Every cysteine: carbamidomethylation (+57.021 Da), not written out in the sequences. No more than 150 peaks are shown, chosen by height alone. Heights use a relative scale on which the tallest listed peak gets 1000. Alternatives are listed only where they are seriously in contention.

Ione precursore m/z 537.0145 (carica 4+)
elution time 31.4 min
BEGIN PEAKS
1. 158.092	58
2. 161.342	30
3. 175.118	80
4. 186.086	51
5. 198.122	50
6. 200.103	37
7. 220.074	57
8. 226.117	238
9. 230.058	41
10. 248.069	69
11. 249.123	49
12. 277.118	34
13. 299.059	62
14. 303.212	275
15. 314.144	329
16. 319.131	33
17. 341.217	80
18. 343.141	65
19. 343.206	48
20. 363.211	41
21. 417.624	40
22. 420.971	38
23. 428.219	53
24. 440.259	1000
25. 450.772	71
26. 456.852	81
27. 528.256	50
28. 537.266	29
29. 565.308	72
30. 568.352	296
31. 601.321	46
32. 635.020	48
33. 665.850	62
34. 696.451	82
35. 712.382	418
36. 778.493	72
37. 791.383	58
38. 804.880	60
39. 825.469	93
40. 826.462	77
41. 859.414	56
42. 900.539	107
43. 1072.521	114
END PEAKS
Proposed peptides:
  NAQPQFEEDADGFKKPPAR (firm)
Chemical formula: C94H141N27O31; Precursor mass error: +0.1 ppm; Explained intensity: 55%; Backbone bonds with an ion: 9 of 18; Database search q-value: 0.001; Precursor neutral mass: 2144.029 Da; Stretches of unproven order: N1-A2, P4-E8, D9-D11, G12-F13, P17-A18
Fragment ions: 175.118 y1, 343.206 y3, 440.259 y4, 568.352 y5, 696.451 y6, 900.539 y8, 450.772 y8^2+, 601.321 y11^2+, 186.086 b2, 314.144 b3, 859.414 y15-NH3^2+, 158.092 a2, 198.122 int QP-CO, 200.103 int AQ, 226.117 int QP, 249.123 int FE-CO, 277.118 int FE

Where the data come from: The sample was taken from Paramecium tetraurelia. Proteolysis was carried out with trypsin. The instrument was timsTOF Pro 2.